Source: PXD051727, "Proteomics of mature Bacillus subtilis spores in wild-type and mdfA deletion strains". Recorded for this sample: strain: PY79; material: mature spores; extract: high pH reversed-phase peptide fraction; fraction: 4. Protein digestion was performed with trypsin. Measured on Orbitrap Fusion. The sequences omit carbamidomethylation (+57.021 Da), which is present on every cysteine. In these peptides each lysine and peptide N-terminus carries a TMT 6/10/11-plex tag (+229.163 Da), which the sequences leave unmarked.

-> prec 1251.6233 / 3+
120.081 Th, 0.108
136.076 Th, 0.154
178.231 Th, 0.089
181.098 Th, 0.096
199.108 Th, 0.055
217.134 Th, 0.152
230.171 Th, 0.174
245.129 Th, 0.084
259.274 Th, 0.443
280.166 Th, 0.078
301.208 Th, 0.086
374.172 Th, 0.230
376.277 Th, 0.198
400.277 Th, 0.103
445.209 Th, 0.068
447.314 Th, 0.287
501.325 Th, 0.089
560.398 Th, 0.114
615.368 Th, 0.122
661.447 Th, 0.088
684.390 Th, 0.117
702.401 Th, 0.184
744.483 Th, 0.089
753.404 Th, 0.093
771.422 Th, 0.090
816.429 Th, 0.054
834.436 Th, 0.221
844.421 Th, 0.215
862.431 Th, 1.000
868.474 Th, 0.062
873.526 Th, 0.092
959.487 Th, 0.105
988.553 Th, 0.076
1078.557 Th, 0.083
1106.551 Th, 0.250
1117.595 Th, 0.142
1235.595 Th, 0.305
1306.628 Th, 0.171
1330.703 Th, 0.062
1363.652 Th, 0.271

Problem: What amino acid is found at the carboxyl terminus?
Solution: Lysine, symbol K.

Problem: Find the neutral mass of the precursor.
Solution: 3751.848 Da = 3 × (m/z − 1.00728).

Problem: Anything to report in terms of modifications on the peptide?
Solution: Yes, the peptide is modified: oxidation on M27.

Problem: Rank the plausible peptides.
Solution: AVTGGSCPFEAGYFVAPTVFANVEDEM[Oxidation]TIAK (0.99)

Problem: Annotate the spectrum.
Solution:
| m/z | ion |
|---|---|
| 862.431 | b7 |
| 1235.595 | b10 |
| 447.314 | y2 |
| 1363.652 | b12 |
| 1106.551 | b9 |
| 374.172 | int. PFE |
| 834.436 | a7 |
| 844.421 | b7-H2O |
| 376.277 | y1 |
| 702.401 | b6 |
| 230.171 | intact tag |
| 1306.628 | b11 |
| 136.076 | immonium Y |
| 217.134 | int. PF-CO |
| 1117.595 | y8-CH4SO |
| 615.368 | b5 |
| 684.390 | b6-H2O |
| 560.398 | y3 |
| 120.081 | immonium F |
| 959.487 | b8 |
| 400.277 | b2 |
| 181.098 | int. PT-H2O |
| 873.526 | y6-CH4SO |
| 501.325 | b3 |
| 744.483 | y5-CH4SO |
| 661.447 | y4 |
| 301.208 | b1 |
| 245.129 | int. PF |
| 1078.557 | a9 |
| 988.553 | y7-CH4SO |
| 445.209 | int. PFEA |
| 1330.703 | y10-CH4SO |
| 199.108 | int. PT |